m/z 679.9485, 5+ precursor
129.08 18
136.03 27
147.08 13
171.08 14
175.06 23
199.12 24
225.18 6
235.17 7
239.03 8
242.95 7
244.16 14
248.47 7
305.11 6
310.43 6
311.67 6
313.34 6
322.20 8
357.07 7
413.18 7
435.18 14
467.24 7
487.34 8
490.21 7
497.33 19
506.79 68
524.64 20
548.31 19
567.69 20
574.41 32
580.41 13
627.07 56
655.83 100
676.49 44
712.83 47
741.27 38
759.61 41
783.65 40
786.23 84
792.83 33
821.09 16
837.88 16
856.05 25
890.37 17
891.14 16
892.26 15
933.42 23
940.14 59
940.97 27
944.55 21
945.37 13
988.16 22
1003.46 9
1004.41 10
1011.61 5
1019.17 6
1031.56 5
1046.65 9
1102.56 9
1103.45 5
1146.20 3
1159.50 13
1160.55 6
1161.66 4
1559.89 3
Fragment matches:
y(1) +R	175.06
y(2) +F	322.20
y(3) +I	435.18
y(4) +I	548.31
y(7) +YEY	1003.46
y(8) +V	1102.56
y(13)^2+	856.05
y(15)^2+ +PA	940.14
y(15)^3+	627.07
y(19)^3+	783.65
b(2)^2+ +VR	129.08
b(4) +SF	490.21
b(9)^2+	524.64
b(13)^2+	759.61
b(25)^3+	988.16
y(2)-17	305.11
b(2)-17	239.03
b(9)-17	1031.56
parent-18^5+	676.49
immonium Y	136.03
y(8) isotope	1103.45
Peptide candidates:
#1 VRSFGTEDRPTDRPAPPREEVYEYIIFR | confident
Elemental formula: C152H231N43O46 | Calculated mass: 3394.7058 Da | Cleavages seen: 11 of 27 | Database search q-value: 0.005 | Measured neutral mass: 3394.706 Da

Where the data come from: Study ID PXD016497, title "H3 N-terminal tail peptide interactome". Organism(s): Xenopus laevis. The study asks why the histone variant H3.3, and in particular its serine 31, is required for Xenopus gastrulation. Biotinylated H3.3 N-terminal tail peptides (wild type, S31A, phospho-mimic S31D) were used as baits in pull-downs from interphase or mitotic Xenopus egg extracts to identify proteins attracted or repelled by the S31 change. Conditions of this sample: material: egg extract; extract: biotinylated H3.3 N-terminal tail peptide pull-down, streptavidin beads. Digestion: trypsin. MS/MS on Orbitrap Fusion, fragmentation by HCD. The fragment scans are low resolution (about ±0.5 m/z).